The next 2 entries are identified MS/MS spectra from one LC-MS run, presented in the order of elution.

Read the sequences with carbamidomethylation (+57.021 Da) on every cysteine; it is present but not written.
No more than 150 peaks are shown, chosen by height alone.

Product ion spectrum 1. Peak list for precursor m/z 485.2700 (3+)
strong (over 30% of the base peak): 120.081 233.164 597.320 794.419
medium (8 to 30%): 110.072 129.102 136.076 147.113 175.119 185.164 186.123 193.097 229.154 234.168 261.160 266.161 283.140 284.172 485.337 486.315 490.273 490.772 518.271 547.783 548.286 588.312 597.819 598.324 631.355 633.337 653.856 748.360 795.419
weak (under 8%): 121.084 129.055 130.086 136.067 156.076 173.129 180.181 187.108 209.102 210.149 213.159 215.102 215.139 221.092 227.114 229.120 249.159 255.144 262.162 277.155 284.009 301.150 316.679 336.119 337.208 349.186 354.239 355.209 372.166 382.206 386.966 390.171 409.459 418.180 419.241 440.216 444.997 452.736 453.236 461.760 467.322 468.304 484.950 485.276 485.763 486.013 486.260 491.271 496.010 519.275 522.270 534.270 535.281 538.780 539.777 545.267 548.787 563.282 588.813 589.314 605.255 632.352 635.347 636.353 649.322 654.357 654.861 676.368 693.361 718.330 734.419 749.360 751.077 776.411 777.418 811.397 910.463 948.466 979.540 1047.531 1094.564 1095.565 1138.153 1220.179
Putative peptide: FLVDGKYIYAHK
Chance of being right: 90%
Runners-up: none
Monoisotopic mass: 1452.7765 Da
What each peak is: 110.072: immonium H; 120.081: immonium F; 121.084: immonium F isotope; 129.102: y1-H2O; 130.086: y1-NH3; 136.076: immonium Y; 147.113: y1; 185.164: int LV-CO; 186.123: int GK; 187.108: int VD-CO; 209.102: int AH; 213.159: int LV; 215.102: int VD; 233.164: a2; 234.168: a2 isotope; 249.159: int YI-CO; 261.160: b2; 262.162: b2 isotope; 266.161: y2-H2O; 277.155: int YI; 284.172: y2; 301.150: int DGK; 349.186: int GKY; 355.209: y3; 372.166: int YAH; 440.216: int YIY; 461.760: y7++; 490.273: y8++; 490.772: y8++ isotope; 491.271: y8++ 2nd isotope; 518.271: y4; 519.275: y4 isotope; 538.780: y9-H2O++; 547.783: y9++; 548.286: y9++ isotope; 548.787: y9++ 2nd isotope; 588.312: y10-H2O++; 588.813: y10-H2O++ isotope; 589.314: y10-H2O++ 2nd isotope; 597.320: y10++; 597.819: y10++ isotope; 598.324: y10++ 2nd isotope; 631.355: y5; 653.856: y11++; 654.357: y11++ isotope; 654.861: y11++ 2nd isotope; 794.419: y6; 795.419: y6 isotope; 979.540: y8; 1094.564: y9; 1095.565: y9 isotope

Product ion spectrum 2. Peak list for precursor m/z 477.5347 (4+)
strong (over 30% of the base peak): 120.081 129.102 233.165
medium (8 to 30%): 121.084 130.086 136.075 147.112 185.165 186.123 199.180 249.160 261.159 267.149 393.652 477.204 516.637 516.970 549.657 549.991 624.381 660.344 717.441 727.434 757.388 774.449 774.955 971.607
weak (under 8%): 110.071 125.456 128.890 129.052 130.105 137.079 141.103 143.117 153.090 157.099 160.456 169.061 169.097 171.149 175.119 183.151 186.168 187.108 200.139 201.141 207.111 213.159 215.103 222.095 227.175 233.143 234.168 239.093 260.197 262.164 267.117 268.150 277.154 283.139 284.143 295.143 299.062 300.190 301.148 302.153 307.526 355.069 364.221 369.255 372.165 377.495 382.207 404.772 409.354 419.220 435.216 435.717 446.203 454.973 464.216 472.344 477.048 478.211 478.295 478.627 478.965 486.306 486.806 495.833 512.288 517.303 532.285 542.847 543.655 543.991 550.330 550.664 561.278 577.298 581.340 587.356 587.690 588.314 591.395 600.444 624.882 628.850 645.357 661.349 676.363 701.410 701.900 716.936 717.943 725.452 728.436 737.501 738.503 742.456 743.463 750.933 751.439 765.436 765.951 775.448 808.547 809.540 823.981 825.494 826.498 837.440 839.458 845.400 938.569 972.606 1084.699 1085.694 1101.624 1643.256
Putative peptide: FLVDGKYIYAHKVLLK
Chance of being right: 99%
Runners-up: none
Monoisotopic mass: 1906.1080 Da
What each peak is: 110.071: immonium H; 120.081: immonium F; 121.084: immonium F isotope; 129.102: y1-H2O; 130.086: y1-NH3; 130.105: y1-H2O isotope; 136.075: immonium Y; 137.079: immonium Y isotope; 147.112: y1; 185.165: int LV-CO; 186.123: int GK; 186.168: int LV-CO isotope; 187.108: int VD-CO; 199.180: int LL-CO; 213.159: int LV; 215.103: int VD; 227.175: int LL; 233.165: a2; 234.168: a2 isotope; 249.160: int YI-CO; 260.197: y2; 261.159: b2; 262.164: b2 isotope; 277.154: int YI; 301.148: int DGK; 369.255: y6++; 372.165: int YAH; 404.772: y7++; 464.216: int DGKY; 472.344: y4; 486.306: y8++; 486.806: y8++ isotope; 512.288: b13+++; 516.637: y13+++; 516.970: y13+++ isotope; 517.303: y13+++ 2nd isotope; 532.285: b5; 542.847: y9++; 549.657: y14+++; 549.991: y14+++ isotope; 550.330: y14+++ 2nd isotope; 550.664: y14+++ 3rd isotope; 577.298: b10-NH3++; 587.356: y15+++; 587.690: y15+++ isotope; 600.444: y5; 624.381: y10++; 624.882: y10++ isotope; 716.936: y12++; 737.501: y6; 738.503: y6 isotope; 765.436: y13-H2O++; 774.449: y13++; 774.955: y13++ isotope; 808.547: y7; 823.981: y14++; 971.607: y8; 972.606: y8 isotope; 1084.699: y9; 1085.694: y9 isotope

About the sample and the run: The sample is from Homo sapiens. Protein cleavage by trypsin. The fragmentation method was HCD.